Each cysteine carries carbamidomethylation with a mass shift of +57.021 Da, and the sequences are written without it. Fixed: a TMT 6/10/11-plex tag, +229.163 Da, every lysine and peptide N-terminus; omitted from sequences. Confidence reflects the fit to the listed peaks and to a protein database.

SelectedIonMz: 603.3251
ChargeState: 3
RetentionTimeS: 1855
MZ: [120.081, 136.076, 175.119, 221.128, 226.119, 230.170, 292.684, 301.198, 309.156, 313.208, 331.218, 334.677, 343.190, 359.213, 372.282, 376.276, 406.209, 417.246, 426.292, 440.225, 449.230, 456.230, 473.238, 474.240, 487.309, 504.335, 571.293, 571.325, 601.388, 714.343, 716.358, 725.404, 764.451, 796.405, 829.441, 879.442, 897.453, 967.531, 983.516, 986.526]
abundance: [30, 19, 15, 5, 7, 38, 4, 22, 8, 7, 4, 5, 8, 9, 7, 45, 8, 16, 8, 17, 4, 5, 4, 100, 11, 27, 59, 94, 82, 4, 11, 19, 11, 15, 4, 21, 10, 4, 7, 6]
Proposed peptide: EDPPQTFYPQK (0.99)
Mods: only the fixed ones; Elemental formula: C78[13C]8H128N16[15N]2O24; Calculated monoisotopic mass: 1806.9558 Da; Backbone bonds with an ion: 9 of 10; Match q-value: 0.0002; Taxon: Rattus norvegicus; Residues the ladder does not order: P4-Q5
Marked peaks:
474.240 → b(2)
601.388 → y(3)
571.293 → b(3)
376.276 → y(1)
230.170 → tag ion
120.081 → imm F
504.335 → y(2)
301.198 → y(3) 2+
879.442 → b(6)-H2O
136.076 → imm Y
796.405 → b(5)
764.451 → y(4)
487.309 → y(2)-NH3
897.453 → b(6)
359.213 → b(1)
226.119 → PQ internal
456.230 → b(2)-H2O
292.684 → y(3)-NH3 2+
331.218 → a(1)

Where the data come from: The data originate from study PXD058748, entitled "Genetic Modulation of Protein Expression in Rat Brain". Biological source: Rattus norvegicus. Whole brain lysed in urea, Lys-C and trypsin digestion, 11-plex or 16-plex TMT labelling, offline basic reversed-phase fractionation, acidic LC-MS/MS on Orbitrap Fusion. Sample conditions: material: whole brain. The digest was prepared with trypsin. Spectra were recorded on Orbitrap Fusion using HCD fragmentation.